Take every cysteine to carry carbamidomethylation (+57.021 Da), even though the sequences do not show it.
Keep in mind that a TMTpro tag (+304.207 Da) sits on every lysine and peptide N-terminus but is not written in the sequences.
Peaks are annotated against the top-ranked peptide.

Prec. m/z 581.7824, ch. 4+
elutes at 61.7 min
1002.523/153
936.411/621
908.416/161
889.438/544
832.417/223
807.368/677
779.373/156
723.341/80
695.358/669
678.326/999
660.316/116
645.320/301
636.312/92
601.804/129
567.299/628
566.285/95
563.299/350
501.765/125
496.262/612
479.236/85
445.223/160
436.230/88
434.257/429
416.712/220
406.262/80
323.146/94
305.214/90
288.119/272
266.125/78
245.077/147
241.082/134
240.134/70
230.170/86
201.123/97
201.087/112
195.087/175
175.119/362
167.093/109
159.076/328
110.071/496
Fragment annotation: {"y1 +R": 175.119, "y4 +PSH": 496.262, "y5 +A": 567.299, "y6 +Q": 695.358, "y7 +H": 832.417, "y7^2": 416.712, "y8 +G": 889.438, "y8^2": 445.223, "y9 +L": 1002.523, "y9^2": 501.765, "y10^2 +E": 566.285, "y11^2 +A": 601.804, "y12^2 +S": 645.320, "b1 +E": 434.257, "b2 +E": 563.299, "b3 +D": 678.326, "b4 +E": 807.368, "b5 +E": 936.411, "y4-NH3": 479.236, "y12-H2O^2": 636.312, "b3-H2O": 660.316, "a1": 406.262, "a4": 779.373, "a5": 908.416, "internal SA": 159.076, "internal GH-CO": 167.093, "internal GH": 195.087, "internal AE": 201.087, "internal ED": 245.077, "internal HQ": 266.125, "internal SAE": 288.119, "internal GHQ": 323.146, "internal LGHQ": 436.230, "H immonium": 110.071, "whole tag": 305.214}
Suggested sequence: EEDEEVSAELGHQAPSHR - confident, 99%
PTMs: only the fixed ones
Chemical formula: C90[13C]7H151N27[15N]2O37
Calculated mass: 2323.1001 Da
Mass error: +0.2 ppm
Explained intensity: 96%
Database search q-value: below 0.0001
Protein: Sarcoplasmic reticulum histidine-rich calcium-binding protein (HRC, P23327)
Residues: 425-442
Protein's organism: Homo sapiens

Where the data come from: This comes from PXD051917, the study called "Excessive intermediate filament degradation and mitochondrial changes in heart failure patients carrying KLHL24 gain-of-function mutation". Sample origin: Homo sapiens. Protease used: trypsin. Tandem mass spectra were obtained on Orbitrap Exploris 480 by means of HCD fragmentation.